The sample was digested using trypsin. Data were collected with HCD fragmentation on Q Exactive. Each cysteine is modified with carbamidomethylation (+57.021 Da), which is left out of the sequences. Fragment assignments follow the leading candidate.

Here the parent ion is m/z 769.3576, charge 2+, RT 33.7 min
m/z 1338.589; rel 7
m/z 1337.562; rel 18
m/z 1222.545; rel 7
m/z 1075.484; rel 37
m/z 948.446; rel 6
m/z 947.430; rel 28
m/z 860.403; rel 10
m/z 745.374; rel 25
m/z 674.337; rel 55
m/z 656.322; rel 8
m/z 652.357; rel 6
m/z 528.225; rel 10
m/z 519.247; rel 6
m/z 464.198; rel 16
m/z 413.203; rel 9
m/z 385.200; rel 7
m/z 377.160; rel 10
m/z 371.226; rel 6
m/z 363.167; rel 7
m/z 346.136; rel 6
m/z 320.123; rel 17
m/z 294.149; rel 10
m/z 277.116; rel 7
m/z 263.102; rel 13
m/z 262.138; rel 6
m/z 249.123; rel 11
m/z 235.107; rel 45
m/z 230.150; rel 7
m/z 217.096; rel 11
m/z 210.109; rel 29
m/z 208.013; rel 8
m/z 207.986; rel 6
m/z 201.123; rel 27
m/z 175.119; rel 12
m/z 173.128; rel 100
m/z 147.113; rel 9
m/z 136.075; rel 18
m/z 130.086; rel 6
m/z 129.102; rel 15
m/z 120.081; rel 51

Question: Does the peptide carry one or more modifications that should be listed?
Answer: No reportable modification.

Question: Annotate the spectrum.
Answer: 147.113 y(1) +K | 262.138 y(2) +D | 377.160 y(3) +D | 464.198 y(4) +S | 674.337 y(6) +PL | 745.374 y(7) +A | 860.403 y(8) +D | 947.430 y(9) +S | 1075.484 y(11) +GA | 1222.545 y(12) +F | 1337.562 y(13) +D | 201.123 b(2) +TV | 129.102 y(1)-H2O | 130.086 y(1)-NH3 | 656.322 y(6)-H2O | 173.128 a(2) | 235.107 int DF-CO | 263.102 int DF | 320.123 int DFG | 363.167 int FGAS | 413.203 int PLSD | 120.081 immonium F

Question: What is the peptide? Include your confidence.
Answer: TVDFGASDAPLSDDK
Certainty: 0.99